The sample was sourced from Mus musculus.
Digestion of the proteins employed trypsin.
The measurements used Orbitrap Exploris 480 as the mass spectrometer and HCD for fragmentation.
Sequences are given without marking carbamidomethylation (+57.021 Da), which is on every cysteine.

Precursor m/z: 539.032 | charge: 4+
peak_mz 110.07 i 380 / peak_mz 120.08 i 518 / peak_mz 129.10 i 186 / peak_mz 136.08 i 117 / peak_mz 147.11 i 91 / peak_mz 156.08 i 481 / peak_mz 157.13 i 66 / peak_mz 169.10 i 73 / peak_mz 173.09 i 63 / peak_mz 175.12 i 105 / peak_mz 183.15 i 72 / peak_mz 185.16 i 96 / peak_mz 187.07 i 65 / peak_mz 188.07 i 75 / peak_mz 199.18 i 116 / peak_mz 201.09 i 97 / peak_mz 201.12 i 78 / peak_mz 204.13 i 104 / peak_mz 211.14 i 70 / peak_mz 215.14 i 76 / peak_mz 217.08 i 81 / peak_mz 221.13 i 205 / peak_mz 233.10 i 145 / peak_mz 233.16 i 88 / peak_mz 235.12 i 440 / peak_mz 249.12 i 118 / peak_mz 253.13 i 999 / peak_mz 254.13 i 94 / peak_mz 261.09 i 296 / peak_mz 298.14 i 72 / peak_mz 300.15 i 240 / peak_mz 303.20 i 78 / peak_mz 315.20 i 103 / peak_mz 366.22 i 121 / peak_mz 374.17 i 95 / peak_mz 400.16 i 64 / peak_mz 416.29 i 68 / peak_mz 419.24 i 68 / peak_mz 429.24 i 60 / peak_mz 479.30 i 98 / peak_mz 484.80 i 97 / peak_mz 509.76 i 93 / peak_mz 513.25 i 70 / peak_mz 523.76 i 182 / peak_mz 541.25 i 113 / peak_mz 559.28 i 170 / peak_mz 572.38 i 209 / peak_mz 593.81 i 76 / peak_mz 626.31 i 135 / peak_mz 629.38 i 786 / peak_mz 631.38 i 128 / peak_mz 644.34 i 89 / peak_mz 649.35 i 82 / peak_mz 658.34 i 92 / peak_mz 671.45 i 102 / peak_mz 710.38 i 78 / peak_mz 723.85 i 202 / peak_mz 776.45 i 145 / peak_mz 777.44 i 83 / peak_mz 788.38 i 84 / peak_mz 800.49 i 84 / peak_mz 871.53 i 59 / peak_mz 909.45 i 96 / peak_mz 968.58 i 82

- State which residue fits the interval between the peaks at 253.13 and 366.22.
  Observed difference: 113.09. Matching residue: leucine or isoleucine (L/I). Residue mass: 113.08.

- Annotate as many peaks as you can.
  156.08 → y1
253.13 → y2
366.22 → y3
479.30 → y4
261.09 → b2
374.17 → b3
909.45 → b8
523.76 → b9(2+)
559.28 → b10(2+)
723.85 → b13(2+)
788.38 → b14(2+)
235.12 → y2-H2O
233.10 → a2
110.07 → H immonium

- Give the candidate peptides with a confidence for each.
  MEIVDHALHALTDEVIIPH 99%

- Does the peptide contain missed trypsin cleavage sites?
  It has none.

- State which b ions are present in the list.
  b2, b3, b8, b9, b10, b13 and b14.